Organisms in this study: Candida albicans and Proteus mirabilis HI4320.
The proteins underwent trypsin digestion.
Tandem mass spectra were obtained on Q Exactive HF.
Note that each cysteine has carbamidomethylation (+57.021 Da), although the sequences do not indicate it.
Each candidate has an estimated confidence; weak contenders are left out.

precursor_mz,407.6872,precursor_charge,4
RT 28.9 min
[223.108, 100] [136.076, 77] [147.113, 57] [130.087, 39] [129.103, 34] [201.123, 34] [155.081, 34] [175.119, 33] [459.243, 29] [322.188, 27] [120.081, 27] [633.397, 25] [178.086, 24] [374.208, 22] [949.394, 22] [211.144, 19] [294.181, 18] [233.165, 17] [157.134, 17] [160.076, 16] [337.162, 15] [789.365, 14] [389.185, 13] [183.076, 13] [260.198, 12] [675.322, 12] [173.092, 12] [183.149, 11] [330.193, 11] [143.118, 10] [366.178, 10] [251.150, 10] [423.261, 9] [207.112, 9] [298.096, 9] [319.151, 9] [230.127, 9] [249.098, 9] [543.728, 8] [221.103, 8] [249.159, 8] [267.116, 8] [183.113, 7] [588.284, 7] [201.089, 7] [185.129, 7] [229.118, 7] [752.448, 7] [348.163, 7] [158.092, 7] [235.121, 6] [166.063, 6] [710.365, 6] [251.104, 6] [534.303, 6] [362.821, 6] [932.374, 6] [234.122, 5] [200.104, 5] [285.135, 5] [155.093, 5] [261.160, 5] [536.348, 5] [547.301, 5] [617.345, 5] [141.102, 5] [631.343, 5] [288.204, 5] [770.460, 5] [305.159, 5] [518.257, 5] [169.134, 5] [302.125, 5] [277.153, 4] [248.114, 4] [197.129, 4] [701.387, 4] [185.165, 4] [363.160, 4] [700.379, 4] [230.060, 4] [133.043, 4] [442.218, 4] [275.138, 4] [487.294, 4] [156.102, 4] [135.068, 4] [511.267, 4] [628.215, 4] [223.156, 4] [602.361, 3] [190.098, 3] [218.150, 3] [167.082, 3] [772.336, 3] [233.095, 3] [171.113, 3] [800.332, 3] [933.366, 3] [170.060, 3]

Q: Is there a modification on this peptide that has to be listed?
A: No, there is none to report.

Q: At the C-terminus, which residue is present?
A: Arginine, R.

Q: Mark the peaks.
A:
y1: 175.12
y3: 459.24
y2: 322.19
F immonium: 120.08
y7: 949.39
y6: 789.37
b2-H2O: 183.08
y5: 675.32
a2: 173.09
int DIH: 366.18
y3^2: 230.13
y8^2: 543.73
y4: 588.28
b2: 201.09
y1-NH3: 158.09
y8^3: 362.82
y7-NH3: 932.37
y2-NH3: 305.16
C(cam) immonium: 133.04
y3-NH3: 442.22
y6-NH3: 772.34

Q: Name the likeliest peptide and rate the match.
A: EALDIHCNSEHFR 0.99

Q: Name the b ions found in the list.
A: b2.

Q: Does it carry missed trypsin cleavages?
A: The peptide contains none.

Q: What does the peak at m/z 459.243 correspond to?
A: The peak at m/z 459.243 is y3: the last 3 residues (HFR), charge 1+.